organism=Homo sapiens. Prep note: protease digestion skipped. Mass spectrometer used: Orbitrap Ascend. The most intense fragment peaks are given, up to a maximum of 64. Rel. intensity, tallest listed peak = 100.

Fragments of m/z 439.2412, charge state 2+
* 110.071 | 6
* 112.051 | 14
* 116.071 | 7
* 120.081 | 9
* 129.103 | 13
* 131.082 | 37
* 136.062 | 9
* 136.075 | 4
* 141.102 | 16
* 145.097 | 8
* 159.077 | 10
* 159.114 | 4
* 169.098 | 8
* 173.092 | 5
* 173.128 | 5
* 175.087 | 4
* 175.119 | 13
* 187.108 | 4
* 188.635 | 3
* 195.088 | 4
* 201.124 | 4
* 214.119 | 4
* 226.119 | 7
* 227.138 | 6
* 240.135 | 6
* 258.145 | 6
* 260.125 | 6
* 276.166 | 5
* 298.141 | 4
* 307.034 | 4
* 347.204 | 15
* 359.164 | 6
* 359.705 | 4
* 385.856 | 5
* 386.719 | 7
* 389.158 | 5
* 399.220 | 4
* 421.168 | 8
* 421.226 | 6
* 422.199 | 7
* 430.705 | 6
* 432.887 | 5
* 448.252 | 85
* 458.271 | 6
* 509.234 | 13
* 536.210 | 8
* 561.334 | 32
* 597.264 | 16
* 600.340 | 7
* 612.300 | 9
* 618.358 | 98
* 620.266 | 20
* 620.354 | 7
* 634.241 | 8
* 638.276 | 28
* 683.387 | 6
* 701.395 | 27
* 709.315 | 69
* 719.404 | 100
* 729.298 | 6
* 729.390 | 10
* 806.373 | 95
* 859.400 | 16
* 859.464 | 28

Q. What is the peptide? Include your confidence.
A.
- SATGLTATR [99%]

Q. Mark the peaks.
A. 175.119 (y1 +R), 276.166 (y2 +T), 347.204 (y3 +A), 448.252 (y4 +T), 561.334 (y5 +L), 618.358 (y6 +G), 719.404 (y7 +T), 159.077 (b2 +SA), 260.125 (b3 +T), 701.395 (y7-H2O), 386.719 (y8-H2O++), 131.082 (a2), 145.097 (internal AT-CO), 173.092 (internal AT)